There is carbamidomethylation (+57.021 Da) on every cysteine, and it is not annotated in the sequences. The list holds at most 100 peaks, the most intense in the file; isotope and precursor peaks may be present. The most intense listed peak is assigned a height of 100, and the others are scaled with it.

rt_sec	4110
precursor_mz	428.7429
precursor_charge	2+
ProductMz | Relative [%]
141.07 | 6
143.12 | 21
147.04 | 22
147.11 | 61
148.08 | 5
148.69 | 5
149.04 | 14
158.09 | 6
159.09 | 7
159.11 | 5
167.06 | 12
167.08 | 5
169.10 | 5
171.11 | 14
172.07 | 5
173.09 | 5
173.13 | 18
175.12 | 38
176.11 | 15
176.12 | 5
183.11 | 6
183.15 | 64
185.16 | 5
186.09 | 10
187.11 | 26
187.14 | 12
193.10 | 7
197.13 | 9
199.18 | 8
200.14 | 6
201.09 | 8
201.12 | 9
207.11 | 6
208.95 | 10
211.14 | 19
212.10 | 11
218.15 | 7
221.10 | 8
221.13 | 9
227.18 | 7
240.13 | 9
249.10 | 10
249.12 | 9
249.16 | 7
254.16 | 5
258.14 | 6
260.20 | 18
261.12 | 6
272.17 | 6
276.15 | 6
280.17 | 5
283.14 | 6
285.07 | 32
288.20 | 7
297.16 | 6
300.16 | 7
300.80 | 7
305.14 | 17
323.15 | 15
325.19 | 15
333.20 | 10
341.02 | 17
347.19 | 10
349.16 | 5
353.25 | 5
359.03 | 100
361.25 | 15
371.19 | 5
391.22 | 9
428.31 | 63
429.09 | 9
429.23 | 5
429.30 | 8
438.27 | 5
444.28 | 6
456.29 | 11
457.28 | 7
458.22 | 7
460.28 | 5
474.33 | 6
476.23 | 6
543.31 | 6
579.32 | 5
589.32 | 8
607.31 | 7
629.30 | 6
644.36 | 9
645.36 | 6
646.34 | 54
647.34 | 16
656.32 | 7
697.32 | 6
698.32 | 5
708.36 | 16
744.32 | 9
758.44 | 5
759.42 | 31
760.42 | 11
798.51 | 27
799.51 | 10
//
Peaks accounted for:
- y1 +K, 147.11
- y2 +E, 276.15
- y3 +A, 347.19
- y4 +E, 476.23
- y5 +L, 589.32
- y6 +G, 646.34
- y7 +L, 759.42
- b2 +PL, 211.14
- y2-H2O, 258.14
- y4-H2O, 458.22
- y6-NH3, 629.30
- a2, 183.15
- internal GLE, 300.16
- internal GLEA, 371.19
- y6 13C, 647.34
- y7 13C, 760.42
Call: PLGLEAEK (very high)
PTMs: none
Molecular formula: C38H65N9O13
Error: +1.2 ppm
Explained intensity: 25%
Bonds covered: 7 of 7
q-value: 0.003
Neutral mass: 855.471 Da

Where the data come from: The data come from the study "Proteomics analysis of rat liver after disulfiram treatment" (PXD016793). Sample organism: Rattus norvegicus. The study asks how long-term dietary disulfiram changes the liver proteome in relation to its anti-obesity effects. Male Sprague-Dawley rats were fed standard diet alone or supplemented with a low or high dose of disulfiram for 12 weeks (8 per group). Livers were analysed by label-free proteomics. The sample: strain: Sprague-Dawley; material: liver; treatment: disulfiram; dose: 100 mg/kg body weight; medium: standard diet; time: 12 weeks. Protein cleavage by trypsin. Instrument = Q Exactive; fragmentation = HCD.